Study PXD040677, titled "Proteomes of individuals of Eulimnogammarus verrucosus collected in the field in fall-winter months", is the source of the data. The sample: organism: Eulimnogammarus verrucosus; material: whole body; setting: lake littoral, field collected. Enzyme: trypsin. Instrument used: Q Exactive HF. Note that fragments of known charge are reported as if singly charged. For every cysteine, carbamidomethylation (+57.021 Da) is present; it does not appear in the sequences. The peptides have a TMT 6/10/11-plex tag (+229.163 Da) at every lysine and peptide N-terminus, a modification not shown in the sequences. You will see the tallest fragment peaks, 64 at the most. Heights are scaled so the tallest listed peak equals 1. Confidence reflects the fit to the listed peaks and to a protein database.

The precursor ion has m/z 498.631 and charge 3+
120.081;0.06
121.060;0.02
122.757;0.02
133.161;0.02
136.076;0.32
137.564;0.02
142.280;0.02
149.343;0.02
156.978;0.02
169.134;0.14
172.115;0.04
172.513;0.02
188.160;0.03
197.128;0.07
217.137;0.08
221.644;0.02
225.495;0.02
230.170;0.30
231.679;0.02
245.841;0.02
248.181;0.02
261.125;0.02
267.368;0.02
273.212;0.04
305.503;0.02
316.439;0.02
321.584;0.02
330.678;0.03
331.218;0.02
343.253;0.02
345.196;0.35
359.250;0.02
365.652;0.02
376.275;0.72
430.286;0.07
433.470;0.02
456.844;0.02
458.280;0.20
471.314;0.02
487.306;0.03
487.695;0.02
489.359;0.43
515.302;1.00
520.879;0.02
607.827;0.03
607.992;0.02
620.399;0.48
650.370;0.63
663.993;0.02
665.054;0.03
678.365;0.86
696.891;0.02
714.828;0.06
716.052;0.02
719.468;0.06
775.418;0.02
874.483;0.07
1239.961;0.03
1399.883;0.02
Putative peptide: DIGYPVMIK
P(correct): 99%
Mods: only the fixed ones; Share of listed intensity explained: 84%; Cleavages seen: 8 of 8; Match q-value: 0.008; Observed mass: 1492.871 Da
Fragment matches: 515.302 = b3, 678.365 = b4, 376.275 = y1, 650.370 = a4, 620.399 = y3, 489.359 = y2, 345.196 = b1, 136.076 = imm. Y, 230.170 = tag ion, 458.280 = b2, 169.134 = int PV-28, 874.483 = b6, 197.128 = int PV, 430.286 = a2, 719.468 = y4, 487.306 = a3, 775.418 = b5, 261.125 = int YP, 359.250 = y1-17